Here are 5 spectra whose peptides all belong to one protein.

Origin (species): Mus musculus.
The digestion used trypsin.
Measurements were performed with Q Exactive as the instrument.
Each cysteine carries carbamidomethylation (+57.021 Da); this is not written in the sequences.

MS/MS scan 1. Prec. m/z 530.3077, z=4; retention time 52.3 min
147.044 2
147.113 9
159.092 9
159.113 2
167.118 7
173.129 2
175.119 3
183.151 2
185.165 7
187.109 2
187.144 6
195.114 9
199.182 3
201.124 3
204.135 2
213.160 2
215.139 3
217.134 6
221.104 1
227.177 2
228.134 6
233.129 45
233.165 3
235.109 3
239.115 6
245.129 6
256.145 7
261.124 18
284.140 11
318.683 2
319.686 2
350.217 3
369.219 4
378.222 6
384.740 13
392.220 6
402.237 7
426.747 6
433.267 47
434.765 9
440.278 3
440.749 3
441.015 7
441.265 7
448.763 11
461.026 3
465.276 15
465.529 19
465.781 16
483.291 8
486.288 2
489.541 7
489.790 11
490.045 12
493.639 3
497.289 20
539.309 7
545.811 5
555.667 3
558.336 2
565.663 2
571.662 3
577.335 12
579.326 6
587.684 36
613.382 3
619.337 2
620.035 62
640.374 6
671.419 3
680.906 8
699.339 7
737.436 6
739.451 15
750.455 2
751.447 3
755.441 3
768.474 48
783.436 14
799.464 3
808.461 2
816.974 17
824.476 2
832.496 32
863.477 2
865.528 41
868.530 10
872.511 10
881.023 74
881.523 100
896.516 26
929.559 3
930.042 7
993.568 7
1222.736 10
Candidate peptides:
- YPPPWVRPFLPPLRPGTK (prob. 0.99)
Annotated peaks: 147.11 [y1]; 159.09 [imm W]; 167.12 [PP-CO internal]; 195.11 [PP internal]; 217.13 [PF-CO internal]; 233.13 [a2]; 245.13 [PF internal]; 256.15 [PW-CO internal]; 261.12 [b2]; 284.14 [PW internal]; 384.74 [y7++]; 402.24 [y4]; 433.27 [y8++]; 441.02 [y15++++]; 441.27 [y15++++ 13C]; 465.28 [y16++++]; 465.53 [y16++++ 13C]; 465.78 [y16++++ 13C2]; 489.54 [y17++++]; 489.79 [y17++++ 13C]; 490.05 [y17++++ 13C2]; 539.31 [PWVR internal]; 558.34 [y5]; 587.68 [y15+++]; 620.04 [y16+++]; 671.42 [y6]; 739.45 [y13++]; 751.45 [y7-NH3]; 768.47 [y7]; 783.44 [PWVRPF internal]; 832.50 [y14++]; 865.53 [y8]; 872.51 [y15-NH3++]; 881.02 [y15++]; 881.52 [y15++ 13C]; 1222.74 [y11]

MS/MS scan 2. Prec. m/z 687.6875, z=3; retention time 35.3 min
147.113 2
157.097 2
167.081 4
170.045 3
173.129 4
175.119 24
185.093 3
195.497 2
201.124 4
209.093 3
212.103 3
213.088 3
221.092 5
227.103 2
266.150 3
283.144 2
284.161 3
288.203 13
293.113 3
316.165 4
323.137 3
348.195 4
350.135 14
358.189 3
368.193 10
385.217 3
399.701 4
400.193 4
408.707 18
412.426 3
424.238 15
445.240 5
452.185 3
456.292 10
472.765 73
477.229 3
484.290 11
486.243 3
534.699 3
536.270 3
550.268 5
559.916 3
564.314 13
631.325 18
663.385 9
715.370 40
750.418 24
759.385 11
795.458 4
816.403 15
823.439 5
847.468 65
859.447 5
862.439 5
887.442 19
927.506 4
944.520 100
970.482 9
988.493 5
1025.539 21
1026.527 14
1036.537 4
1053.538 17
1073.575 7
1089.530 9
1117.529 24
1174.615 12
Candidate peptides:
- VREVM[Oxidation]QGATEPPSVFLER (prob. 0.99)
Annotated peaks: 157.10 [PS-CO internal]; 167.08 [PS-H2O internal]; 175.12 [y1]; 185.09 [PS internal]; 209.09 [EP-H2O internal]; 227.10 [EP internal]; 266.15 [PSV-H2O internal]; 284.16 [PSV internal]; 316.17 [b5++]; 368.19 [b3-NH3]; 385.22 [b3]; 399.70 [b7-H2O++]; 400.19 [b7-NH3++]; 408.71 [b7++]; 424.24 [y7++]; 456.29 [a4]; 472.77 [y8++]; 484.29 [b4]; 486.24 [b9-NH3++]; 550.27 [b10-H2O++]; 564.31 [y4]; 631.33 [b5]; 663.39 [y5]; 750.42 [y6]; 759.39 [b6]; 816.40 [b7]; 823.44 [b8-CH4SO]; 847.47 [y7]; 859.45 [a8]; 887.44 [b8]; 927.51 [y8-NH3]; 944.52 [y8]; 970.48 [b9-H2O]; 988.49 [b9]; 1053.54 [b10-CH4SO]; 1073.58 [y9]; 1117.53 [b10]; 1174.62 [y10]

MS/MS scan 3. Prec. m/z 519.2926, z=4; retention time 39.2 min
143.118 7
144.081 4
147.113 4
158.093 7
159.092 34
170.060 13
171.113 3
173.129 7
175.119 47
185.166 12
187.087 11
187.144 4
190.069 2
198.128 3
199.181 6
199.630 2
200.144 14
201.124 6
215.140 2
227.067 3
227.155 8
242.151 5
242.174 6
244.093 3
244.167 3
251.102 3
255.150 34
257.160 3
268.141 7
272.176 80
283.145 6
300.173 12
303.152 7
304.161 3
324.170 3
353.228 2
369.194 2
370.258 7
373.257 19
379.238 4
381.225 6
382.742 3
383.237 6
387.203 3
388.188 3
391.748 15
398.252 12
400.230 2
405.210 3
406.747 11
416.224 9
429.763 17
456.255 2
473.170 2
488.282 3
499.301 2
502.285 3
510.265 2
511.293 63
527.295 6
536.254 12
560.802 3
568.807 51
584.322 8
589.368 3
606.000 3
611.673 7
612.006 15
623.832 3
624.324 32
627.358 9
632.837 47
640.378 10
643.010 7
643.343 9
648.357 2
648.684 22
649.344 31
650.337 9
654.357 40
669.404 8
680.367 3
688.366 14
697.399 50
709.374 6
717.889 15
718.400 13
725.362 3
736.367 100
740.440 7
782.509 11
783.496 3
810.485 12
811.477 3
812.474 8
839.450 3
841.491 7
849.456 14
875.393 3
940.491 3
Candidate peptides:
- LQRIEGLQDYTIRDVVR (prob. 0.99)
Annotated peaks: 143.12 [GL-CO internal]; 158.09 [y1-NH3]; 171.11 [GL internal]; 175.12 [y1]; 187.14 [TI-CO internal]; 199.63 [b3++]; 215.14 [TI internal]; 242.15 [b2]; 244.09 [QD internal]; 257.16 [y2-NH3]; 370.26 [a3]; 373.26 [y3]; 379.24 [y6++]; 381.23 [b3-NH3]; 398.25 [b3]; 429.76 [y7++]; 456.26 [RIEG internal]; 488.28 [y4]; 502.29 [y8-H2O++]; 511.29 [y8++]; 527.30 [QRIE internal]; 568.81 [y9++]; 611.67 [y15+++]; 623.83 [y10-H2O++]; 624.32 [y10-NH3++]; 627.36 [y5-NH3]; 632.84 [y10++]; 640.38 [b5]; 650.34 [b11-H2O++]; 654.36 [y16+++]; 669.40 [a6]; 697.40 [b6]; 709.37 [y12-NH3++]; 717.89 [y12++]; 740.44 [y6-NH3]; 810.49 [b7]; 841.49 [y7-NH3]

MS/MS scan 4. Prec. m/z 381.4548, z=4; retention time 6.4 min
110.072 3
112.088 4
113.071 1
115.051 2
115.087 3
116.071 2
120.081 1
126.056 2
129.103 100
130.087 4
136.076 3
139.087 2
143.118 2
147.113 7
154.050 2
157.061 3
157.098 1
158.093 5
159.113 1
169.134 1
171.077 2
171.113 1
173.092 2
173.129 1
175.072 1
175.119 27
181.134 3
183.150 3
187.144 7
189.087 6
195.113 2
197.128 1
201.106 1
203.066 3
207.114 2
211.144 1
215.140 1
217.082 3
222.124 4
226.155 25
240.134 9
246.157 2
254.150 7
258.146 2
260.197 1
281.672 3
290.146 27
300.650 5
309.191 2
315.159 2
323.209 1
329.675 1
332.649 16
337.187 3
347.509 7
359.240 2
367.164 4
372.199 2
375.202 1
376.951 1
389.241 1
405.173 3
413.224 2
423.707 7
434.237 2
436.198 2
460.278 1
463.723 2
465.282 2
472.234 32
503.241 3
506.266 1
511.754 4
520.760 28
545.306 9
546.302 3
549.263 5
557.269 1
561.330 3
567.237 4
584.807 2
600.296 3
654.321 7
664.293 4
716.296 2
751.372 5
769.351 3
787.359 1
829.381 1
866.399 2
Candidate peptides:
- EKPKPPLGRDDDR (prob. 0.99)
Annotated peaks: 112.09 [imm R-NH3]; 158.09 [y1-NH3]; 175.12 [y1]; 240.13 [b2-H2O]; 258.15 [b2]; 281.67 [b5-H2O++]; 290.15 [y2]; 315.16 [y8+++]; 323.21 [PKP internal]; 337.19 [b3-H2O]; 347.51 [y9+++]; 367.16 [y6++]; 376.95 [prec-H2O++++]; 405.17 [y3]; 423.71 [y7++]; 463.72 [y8-NH3++]; 465.28 [b4-H2O]; 472.23 [y8++]; 511.75 [y9-H2O++]; 520.76 [y9++]; 584.81 [y10++]; 654.32 [PLGRDD internal]; 716.30 [y6-NH3]; 829.38 [y7-NH3]

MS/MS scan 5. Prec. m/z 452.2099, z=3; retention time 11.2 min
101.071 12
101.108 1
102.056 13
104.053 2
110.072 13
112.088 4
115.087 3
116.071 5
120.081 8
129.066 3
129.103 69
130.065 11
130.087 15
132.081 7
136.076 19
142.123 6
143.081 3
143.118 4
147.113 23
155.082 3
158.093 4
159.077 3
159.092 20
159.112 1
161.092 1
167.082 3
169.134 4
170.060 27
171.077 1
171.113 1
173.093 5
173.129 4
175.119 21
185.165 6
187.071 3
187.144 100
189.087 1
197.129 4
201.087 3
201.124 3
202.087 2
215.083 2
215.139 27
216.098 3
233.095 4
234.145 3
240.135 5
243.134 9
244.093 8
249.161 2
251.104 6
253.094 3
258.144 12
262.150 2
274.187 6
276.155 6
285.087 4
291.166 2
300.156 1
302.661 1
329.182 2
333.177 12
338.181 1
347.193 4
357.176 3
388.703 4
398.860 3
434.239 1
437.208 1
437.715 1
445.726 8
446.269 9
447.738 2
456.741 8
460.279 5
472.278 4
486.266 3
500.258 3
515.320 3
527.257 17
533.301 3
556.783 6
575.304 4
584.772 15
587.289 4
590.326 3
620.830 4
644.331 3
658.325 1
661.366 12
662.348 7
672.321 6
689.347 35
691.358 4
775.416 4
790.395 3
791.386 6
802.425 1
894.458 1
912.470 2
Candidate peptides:
- WDYNTASGRER (prob. 0.99)
Annotated peaks: 102.06 [imm E]; 112.09 [imm R-NH3]; 136.08 [imm Y]; 158.09 [y1-NH3]; 159.09 [imm W]; 175.12 [y1]; 302.66 [y5++]; 338.18 [y6++]; 388.70 [y7++]; 437.21 [y8-NH3++]; 445.73 [y8++]; 500.26 [y4-NH3]; 527.26 [y9++]; 584.77 [y10++]; 587.29 [y5-NH3]; 658.33 [y6-NH3]

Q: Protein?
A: LOC72520 protein (LOC72520, Q811J2).

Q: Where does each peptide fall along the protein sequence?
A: YPPPWVRPFLPPLRPGTK (141-158), EKPKPPLGRDDDR (169-181), WDYNTASGRER (367-377), VREVMQGATEPPSVFLER (402-419), LQRIEGLQDYTIRDVVR (457-473).

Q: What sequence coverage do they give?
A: Coverage by residue: 77 of 496 (16%).